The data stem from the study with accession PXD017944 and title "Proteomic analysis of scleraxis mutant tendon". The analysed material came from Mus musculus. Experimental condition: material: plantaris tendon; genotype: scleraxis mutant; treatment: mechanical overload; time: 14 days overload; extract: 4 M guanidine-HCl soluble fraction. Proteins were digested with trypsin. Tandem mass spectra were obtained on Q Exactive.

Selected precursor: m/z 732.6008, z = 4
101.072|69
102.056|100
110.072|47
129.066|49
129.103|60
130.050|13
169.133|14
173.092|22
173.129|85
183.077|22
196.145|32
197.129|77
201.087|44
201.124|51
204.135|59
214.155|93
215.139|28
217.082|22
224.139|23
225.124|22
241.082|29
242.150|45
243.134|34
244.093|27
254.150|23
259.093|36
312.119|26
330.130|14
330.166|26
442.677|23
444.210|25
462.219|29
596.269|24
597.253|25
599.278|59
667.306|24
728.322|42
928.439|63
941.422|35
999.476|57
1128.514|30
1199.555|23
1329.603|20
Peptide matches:
#1 QIDQEKSELQASLEEAEASLEHEEGK, probability 0.90
Mods: none | Mass error: +2.1 ppm | Backbone bonds with an ion: 9 of 25 | Source protein: Myosin-4 (Myh4, Q5SX39) | Residues whose order the peaks leave open: Q1-I2, D3-E15, S19-L20, G25-K26
Fragment annotation:
101.07 a1+
102.06 Imm-E
110.07 Imm-H
129.10 y1-H2O+
173.09 int EA-CO
173.13 int SL-CO
183.08 int EA-H2O
201.09 int EA
201.12 int SL
204.14 y2+
214.16 a2+
215.14 int EL-CO
217.08 int SE
224.14 b2-H2O+
225.12 b2-NH3+
241.08 int EE-H2O
242.15 b2+
243.13 int EL
244.09 int DQ
259.09 int EE
312.12 int EEA-H2O
330.13 int EEA
330.17 int SEL
444.21 y4-H2O+
462.22 y4+
596.27 b5-H2O+
597.25 b5-NH3+
599.28 y5+
728.32 y6+
928.44 y8+
941.42 b8-NH3+
999.48 y9+
1128.51 y10+
1199.56 y11+